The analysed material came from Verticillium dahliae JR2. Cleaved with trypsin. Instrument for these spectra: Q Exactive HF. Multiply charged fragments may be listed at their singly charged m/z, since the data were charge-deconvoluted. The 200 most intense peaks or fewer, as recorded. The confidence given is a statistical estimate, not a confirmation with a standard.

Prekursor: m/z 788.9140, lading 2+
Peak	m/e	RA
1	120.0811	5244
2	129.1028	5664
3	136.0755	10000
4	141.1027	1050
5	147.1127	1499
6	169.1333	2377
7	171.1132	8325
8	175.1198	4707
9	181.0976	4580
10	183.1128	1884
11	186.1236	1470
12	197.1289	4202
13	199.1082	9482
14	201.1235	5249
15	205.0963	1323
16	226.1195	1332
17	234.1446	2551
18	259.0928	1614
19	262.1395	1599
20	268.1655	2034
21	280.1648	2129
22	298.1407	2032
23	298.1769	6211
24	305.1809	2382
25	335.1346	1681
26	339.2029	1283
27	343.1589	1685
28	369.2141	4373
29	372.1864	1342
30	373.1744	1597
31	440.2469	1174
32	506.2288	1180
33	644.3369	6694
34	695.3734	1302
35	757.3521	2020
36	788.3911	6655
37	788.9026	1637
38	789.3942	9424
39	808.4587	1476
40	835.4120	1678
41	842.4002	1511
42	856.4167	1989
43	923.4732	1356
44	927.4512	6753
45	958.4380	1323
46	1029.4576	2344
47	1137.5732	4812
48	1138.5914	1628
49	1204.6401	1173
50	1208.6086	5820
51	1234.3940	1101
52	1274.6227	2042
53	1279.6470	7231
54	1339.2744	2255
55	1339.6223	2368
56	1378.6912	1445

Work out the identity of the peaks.
136.0755 is Y immonium, 199.1082 is b2, 171.1132 is a2, 1279.6470 is y12, 298.1769 is b3, 1208.6086 is y11, 129.1028 is y1-H2O, 1137.5732 is y10, 181.0976 is b2-H2O, 369.2141 is b4, 197.1289 is PV internal, 234.1446 is y2, 305.1809 is y3, 169.1333 is PV-CO internal, 280.1648 is b3-H2O, 268.1655 is PVA internal, 343.1589 is DLN internal, 147.1127 is y1, 808.4587 is y7, 923.4732 is y8, 695.3734 is y6, 339.2029 is PVAA internal, 440.2469 is b5

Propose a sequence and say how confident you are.
TPVAADVDLNYIASK, probability 99%